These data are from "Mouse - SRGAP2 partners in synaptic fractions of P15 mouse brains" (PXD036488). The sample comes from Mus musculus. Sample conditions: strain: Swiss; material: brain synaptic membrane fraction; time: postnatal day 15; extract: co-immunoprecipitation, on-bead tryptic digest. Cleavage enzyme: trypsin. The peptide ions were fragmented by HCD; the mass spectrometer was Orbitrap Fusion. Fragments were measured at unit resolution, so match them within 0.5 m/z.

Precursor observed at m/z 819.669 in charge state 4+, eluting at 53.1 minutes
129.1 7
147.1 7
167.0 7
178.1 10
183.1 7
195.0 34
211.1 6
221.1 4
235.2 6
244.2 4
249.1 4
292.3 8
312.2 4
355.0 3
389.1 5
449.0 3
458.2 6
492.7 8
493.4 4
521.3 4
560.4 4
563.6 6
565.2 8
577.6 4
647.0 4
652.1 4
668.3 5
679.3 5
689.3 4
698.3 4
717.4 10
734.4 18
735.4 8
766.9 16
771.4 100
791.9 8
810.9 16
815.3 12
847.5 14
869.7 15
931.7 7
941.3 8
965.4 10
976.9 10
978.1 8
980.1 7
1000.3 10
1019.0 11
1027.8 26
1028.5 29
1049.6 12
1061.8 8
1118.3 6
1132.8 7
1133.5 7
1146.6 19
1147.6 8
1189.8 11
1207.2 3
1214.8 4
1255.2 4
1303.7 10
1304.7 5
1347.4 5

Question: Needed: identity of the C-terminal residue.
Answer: Residue: lysine (K).

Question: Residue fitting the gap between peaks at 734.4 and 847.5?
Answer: The two peaks differ by 113.1; this matches leucine or isoleucine (L/I), residue mass 113.1.

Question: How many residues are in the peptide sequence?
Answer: 31 residues in total.

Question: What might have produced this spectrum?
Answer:
1. GHPGPHSPMLDLDNDVRPSVLGHLSQTASLK (0.99)

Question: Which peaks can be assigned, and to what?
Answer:
- y1, 147.1
- y7, 734.4
- y8, 847.5
- y9^2, 492.7
- y10^2, 521.3
- y19^2, 1019.0
- y22^2, 1189.8
- y23^2, 1255.2
- y24^2, 1303.7
- y24^3, 869.7
- y25^2, 1347.4
- y29^3, 1027.8
- b2, 195.0
- b11^2, 563.6
- b20^2, 1061.8
- b21^2, 1118.3
- b22^2, 1146.6
- y1-H2O, 129.1
- a2, 167.0
- b6-H2O or y16^3, 565.2
- y7-NH3 or y20^3, 717.4
- parent-H2O^4, 815.3
- y7+i, 735.4

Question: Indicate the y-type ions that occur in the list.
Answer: y1, y7, y8, y9, y10, y19, y22, y23, y24, y25 and y29.